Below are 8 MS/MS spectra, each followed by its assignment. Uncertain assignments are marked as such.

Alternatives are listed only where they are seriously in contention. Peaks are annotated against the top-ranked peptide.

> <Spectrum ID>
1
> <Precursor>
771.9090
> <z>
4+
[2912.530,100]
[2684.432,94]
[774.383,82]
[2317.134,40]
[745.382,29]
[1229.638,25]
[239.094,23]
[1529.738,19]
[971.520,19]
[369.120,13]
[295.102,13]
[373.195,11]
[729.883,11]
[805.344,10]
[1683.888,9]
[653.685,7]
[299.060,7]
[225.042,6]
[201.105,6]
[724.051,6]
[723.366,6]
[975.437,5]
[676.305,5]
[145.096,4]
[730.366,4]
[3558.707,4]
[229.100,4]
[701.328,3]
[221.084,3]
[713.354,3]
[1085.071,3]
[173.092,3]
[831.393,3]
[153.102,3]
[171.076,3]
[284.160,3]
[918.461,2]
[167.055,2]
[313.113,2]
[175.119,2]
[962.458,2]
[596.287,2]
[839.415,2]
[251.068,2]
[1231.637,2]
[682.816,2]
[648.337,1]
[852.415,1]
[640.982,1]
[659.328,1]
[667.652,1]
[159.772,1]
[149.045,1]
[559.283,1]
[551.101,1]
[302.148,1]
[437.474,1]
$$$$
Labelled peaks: 175.119: y1 +R; 648.337: y6; 745.382: y7 +P; 373.195: y7(2+); 1229.638: y12; 2684.432: y25; 2912.530: y27 +PM; 971.520: y27(3+); 173.092: b2 +AT; 723.366: b7-H2O; 145.096: a2; 201.105: int PM-CO; 229.100: int PM
Proposed peptide: ATPMPSRPSTTPFIDKKPTSAKPSSTTPR, probability 60%; alternatively anything else, probability 40%

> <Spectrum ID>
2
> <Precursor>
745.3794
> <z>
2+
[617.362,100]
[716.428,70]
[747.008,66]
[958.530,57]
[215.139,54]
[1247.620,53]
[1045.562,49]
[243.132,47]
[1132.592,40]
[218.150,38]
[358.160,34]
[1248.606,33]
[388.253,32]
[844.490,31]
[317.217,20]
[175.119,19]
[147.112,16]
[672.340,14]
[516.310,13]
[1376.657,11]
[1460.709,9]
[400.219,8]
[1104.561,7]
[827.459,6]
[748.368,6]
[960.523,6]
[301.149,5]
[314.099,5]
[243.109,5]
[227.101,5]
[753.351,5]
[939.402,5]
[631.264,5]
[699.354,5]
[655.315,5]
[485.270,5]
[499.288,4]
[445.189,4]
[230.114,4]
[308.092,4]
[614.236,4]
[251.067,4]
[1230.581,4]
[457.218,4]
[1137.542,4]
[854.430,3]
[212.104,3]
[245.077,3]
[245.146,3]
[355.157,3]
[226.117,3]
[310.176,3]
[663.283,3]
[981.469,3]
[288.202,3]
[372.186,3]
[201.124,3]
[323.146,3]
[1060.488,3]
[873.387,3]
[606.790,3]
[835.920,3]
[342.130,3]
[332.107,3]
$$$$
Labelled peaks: 147.112: y1 +K; 218.150: y2 +A; 317.217: y3 +V; 388.253: y4 +A; 516.310: y5 +Q; 617.362: y6 +T; 716.428: y7 +V; 844.490: y8 +Q; 958.530: y9 +N; 1045.562: y10 +S; 1132.592: y11 +S; 1247.620: y12 +D; 1376.657: y13 +E; 243.132: b2 +LE; 358.160: b3 +D; 445.189: b4 +S; 873.387: b8; 201.124: y2-NH3; 499.288: y5-NH3; 827.459: y8-NH3; 1230.581: y12-NH3; 215.139: a2; 212.104: int TQ-H2O; 230.114: int TQ; 243.109: int NQ; 245.077: int ED; 301.149: int TQA; 314.099: int EDS-H2O; 332.107: int EDS; 400.219: int VTQA
Proposed peptide: LEDSSNQVTQAVAK, probability 99%
Order not fixed by the main ion series: none

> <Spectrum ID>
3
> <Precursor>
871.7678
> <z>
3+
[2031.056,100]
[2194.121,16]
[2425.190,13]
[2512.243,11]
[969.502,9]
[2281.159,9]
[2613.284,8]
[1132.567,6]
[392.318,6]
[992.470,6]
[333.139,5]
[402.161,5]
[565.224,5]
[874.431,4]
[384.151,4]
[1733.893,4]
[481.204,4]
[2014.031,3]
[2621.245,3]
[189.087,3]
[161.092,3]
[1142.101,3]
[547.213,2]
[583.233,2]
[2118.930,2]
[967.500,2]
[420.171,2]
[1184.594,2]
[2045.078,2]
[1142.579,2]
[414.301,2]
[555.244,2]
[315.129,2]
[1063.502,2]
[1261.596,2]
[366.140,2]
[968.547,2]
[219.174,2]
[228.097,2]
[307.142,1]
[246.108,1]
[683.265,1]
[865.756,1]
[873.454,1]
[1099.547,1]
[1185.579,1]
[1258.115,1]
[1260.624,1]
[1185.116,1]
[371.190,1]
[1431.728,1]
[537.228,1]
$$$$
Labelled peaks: 307.142: y2 +C(+57.02)K; 481.204: y4 +SS; 683.265: y6 +SD; 967.500: y17(2+); 2031.056: y18 +P; 2194.121: y19 +Y; 2281.159: y20 +S; 333.139: b4; 420.171: b5 +S; 583.233: b6 +Y; 2014.031: y18-NH3; 1132.567: y20-NH3(2+); 315.129: b4-H2O; 402.161: b5-H2O; 565.224: b6-H2O; 865.756: p-H2O(3+); 2613.284: p; 161.092: int TS-CO; 189.087: int TS; 228.097: int SGT-H2O; 246.108: int SGT
Proposed peptide: SSGTSYPDVLKC(+57.02)LKAPILSDSSC(+57.02)K, probability 90%
Order not fixed by the main ion series: S1-T4, D8-L18, S19-D20, C23-K24

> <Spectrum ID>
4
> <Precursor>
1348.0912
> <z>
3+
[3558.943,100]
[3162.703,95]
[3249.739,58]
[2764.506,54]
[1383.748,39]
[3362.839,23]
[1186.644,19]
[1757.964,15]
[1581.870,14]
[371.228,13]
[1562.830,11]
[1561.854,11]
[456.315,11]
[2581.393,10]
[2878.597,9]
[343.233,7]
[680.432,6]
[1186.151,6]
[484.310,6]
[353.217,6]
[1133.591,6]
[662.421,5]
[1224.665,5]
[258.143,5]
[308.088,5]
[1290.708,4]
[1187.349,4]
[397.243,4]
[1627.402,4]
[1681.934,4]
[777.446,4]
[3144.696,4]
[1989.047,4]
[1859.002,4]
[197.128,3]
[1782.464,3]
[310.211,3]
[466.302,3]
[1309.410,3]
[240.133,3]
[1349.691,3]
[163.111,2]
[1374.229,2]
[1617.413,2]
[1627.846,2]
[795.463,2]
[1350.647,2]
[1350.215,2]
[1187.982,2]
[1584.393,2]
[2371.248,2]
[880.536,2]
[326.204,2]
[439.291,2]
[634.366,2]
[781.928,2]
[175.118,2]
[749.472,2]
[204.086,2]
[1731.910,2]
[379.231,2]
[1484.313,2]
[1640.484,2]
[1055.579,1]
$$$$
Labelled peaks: 175.118: y1 +R; 634.366: y5; 1133.591: y9; 1561.854: y13; 1757.964: y15 +PV; 1859.002: y16 +T; 1290.708: y23(2+); 2764.506: y25 +PS; 3162.703: y29; 1581.870: y29(2+); 3249.739: y30 +S; 3362.839: y31 +L; 1681.934: y31(2+); 3558.943: y33 +PV; 258.143: b3 +LGS; 371.228: b4 +L; 484.310: b5 +L; 680.432: b7 +PV; 880.536: b9 +LS; 1374.229: y25-NH3(2+); 3144.696: y29-H2O; 240.133: b3-H2O; 353.217: b4-H2O; 466.302: b5-H2O; 662.421: b7-H2O; 343.233: a4; 456.315: a5; 197.128: int PV; 310.211: int LPV; 379.231: int PLPA; 397.243: int PVLS
Proposed peptide: LGSLLPVLSPTSLPSPLPATLETPVPAFLKNQEFLQAR, probability 90%
Order not fixed by the main ion series: L1-S3, P6-V7, P10-L13, P14-S15, P16-E22, P24-V25, P26-L29, K30-E33, F34-A37

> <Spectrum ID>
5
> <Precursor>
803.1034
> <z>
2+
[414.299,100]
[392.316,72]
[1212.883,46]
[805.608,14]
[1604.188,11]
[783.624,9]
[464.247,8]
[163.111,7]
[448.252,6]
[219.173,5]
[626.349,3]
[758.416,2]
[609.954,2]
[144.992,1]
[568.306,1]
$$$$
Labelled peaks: no assignments
Proposed peptide: unknown

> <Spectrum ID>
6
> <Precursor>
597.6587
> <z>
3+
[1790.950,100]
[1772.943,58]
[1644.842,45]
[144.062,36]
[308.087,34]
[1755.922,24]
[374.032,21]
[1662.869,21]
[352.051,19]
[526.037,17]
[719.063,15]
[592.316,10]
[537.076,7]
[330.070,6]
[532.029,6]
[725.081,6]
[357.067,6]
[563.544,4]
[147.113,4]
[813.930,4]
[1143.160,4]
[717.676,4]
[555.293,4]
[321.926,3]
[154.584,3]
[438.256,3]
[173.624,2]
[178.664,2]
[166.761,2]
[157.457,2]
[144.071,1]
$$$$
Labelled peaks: no assignments
Proposed peptide: no peptide assigned

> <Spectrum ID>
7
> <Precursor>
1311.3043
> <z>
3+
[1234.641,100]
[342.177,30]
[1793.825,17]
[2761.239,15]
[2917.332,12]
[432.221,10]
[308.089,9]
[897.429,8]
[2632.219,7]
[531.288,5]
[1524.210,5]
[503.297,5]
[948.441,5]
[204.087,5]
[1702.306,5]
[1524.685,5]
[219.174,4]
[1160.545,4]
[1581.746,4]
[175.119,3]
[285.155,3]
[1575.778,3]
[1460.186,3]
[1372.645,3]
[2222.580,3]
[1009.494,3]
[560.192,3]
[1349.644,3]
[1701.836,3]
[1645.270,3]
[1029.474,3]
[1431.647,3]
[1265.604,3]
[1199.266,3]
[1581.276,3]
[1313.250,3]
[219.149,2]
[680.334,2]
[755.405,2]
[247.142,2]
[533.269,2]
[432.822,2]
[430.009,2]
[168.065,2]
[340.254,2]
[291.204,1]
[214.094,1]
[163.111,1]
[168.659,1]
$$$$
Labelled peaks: 175.119: y1 +R; 533.269: y5; 680.334: y6 +F; 1009.494: y9 +SEL; 1234.641: y11 +PK; 1349.644: y12 +D; 1793.825: y16; 897.429: y16(2+); 1029.474: y18(2+) +YT; 2632.219: y23; 2761.239: y24 +E; 2917.332: y26 +GV; 247.142: b2 +VF; 432.221: b4 +QG; 531.288: b5 +V; 1372.645: y24-NH3(2+); 755.405: b7-H2O; 219.149: a2; 503.297: a5; 285.155: int QGV
Proposed peptide: VFQGVLELEGVEGQELFYTPEM(+15.99)ADPKSELFGETAR, probability 90%
Order not fixed by the main ion series: V1-F2, Q3-G4, L6-E9, G10-V11, G13-F17, Y18-T19, P20-A23, P25-K26, S27-L29, G31-A34

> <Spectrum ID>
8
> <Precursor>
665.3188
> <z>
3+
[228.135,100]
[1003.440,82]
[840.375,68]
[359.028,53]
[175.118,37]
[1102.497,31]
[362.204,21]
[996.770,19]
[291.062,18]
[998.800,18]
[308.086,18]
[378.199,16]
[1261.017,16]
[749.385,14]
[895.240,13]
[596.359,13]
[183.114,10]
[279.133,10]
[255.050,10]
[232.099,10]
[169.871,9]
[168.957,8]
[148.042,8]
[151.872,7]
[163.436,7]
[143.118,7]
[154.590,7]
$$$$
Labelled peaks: no assignments
Proposed peptide: not identified

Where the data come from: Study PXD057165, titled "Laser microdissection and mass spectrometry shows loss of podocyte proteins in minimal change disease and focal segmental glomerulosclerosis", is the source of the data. The sample analysed here came from Homo sapiens. The digestion used trypsin. The data come from Q Exactive.